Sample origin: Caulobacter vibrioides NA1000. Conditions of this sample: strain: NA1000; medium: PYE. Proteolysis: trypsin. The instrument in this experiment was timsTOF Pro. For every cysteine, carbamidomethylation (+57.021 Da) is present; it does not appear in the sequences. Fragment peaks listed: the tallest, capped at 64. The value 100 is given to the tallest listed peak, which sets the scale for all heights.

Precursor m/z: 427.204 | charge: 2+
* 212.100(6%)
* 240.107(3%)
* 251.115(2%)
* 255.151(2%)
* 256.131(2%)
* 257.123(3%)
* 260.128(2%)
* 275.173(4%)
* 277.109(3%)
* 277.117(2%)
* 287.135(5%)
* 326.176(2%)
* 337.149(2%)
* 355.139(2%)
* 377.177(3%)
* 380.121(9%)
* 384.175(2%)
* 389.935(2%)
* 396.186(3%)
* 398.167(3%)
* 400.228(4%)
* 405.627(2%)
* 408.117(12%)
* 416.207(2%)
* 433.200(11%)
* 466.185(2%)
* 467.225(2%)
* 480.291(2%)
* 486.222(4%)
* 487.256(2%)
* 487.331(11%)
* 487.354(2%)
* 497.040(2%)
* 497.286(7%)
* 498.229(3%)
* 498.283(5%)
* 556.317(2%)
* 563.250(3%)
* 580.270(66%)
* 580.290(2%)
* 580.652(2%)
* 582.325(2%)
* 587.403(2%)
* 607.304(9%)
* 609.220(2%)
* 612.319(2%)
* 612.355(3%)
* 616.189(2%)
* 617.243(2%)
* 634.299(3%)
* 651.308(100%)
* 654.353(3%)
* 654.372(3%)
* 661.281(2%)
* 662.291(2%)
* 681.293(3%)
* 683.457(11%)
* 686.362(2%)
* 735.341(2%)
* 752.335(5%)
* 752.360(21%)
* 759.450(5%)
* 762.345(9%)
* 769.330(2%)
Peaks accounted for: 256.13 b3-H2O, 277.12 int. FE, 287.14 y2-NH3, 433.20 y3, 563.25 y4-NH3, 580.27 y4, 651.31 y5, 661.28 b6-H2O, 735.34 y6-NH3, 752.36 y6
Ranking:
1. TTAFEER 98%
PTMs: none | Calculated monoisotopic mass: 852.3977 Da | Backbone bonds with an ion: 4 of 6 | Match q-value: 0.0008 | Source protein: GTPase Era (era, B8H630) | Position in protein: 233-239 | Species: Caulobacter vibrioides | Termini: one end was not made by the enzyme